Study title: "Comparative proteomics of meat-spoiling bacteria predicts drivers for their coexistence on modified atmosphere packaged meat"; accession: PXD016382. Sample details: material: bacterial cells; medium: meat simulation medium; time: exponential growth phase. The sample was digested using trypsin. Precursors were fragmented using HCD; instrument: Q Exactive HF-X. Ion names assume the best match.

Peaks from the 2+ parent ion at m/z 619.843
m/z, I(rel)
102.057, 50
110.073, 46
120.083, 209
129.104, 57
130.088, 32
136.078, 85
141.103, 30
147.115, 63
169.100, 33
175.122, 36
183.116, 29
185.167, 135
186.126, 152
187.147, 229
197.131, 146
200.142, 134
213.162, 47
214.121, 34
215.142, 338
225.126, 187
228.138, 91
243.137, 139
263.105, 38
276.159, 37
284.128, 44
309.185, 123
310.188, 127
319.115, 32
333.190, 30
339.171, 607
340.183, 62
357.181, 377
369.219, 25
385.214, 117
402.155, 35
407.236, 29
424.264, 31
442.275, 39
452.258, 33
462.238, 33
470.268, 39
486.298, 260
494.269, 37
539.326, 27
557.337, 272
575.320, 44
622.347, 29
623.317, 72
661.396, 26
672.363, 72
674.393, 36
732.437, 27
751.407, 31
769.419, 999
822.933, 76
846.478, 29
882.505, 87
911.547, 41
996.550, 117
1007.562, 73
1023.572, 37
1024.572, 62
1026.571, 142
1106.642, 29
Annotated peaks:
y(1)	147.115
y(2)	276.159
y(4)	486.298
y(5)	557.337
y(6)	672.363
y(7)	769.419
y(7) 2+	385.214
y(8)	882.505
y(9)	996.550
b(2)	243.137
b(3)	357.181
b(4)	470.268
y(1)-H2O	129.104
y(1)-NH3	130.088
y(5)-H2O	539.326
y(7)-H2O	751.407
b(2)-H2O	225.126
b(3)-H2O	339.171
b(4)-H2O	452.258
a(1)	102.057
a(2)	215.142
a(4)	442.275
internal AP-CO	141.103
internal AP	169.100
internal LN-CO	200.142
internal LN	228.138
internal PDA	284.128
internal PDAPL	494.269
internal PDAPLE	623.317
Top candidate: ELNLPDAPLEK (confidence 0.99)
Theoretical neutral mass: 1237.6554 Da; Bond coverage: 8 of 10; Measured neutral mass: 1237.671 Da
Further peaks fit a co-eluting peptide: TLSEGQHVSFVVLEGTR (3+, m/z 620.34): y(1) 175.122, y(3) 333.190, y(4) 462.238, y(5) 575.320, y(6) 674.393, y(9) 1007.562, y(10) 1106.642